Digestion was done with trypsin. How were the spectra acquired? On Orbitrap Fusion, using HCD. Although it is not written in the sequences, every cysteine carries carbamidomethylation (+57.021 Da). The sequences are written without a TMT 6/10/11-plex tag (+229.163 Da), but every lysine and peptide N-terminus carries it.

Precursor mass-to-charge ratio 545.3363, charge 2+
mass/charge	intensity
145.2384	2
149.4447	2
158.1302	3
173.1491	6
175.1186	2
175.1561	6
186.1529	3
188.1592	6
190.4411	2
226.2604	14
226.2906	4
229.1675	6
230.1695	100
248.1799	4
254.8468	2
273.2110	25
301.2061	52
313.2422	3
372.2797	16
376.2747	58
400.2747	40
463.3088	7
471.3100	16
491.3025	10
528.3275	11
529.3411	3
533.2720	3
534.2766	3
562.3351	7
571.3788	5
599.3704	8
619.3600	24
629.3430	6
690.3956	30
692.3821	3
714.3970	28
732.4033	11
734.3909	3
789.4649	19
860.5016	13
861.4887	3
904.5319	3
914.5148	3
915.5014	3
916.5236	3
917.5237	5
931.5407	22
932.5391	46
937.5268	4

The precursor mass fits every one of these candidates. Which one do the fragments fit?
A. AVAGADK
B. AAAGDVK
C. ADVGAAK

Result: A, AVAGADK. The counts of b and y ions that match are 12 for A, 4 for B and 4 for C.

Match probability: 0.99
Annotated peaks: 230.17 = tag ion, 273.21 = a1, 301.21 = b1, 372.28 = a2, 376.27 = y1, 400.27 = b2, 471.31 = b3, 491.30 = y2, 528.33 = b4, 562.34 = y3, 571.38 = a5, 599.37 = b5, 619.36 = y4, 690.40 = y5, 714.40 = b6, 789.46 = y6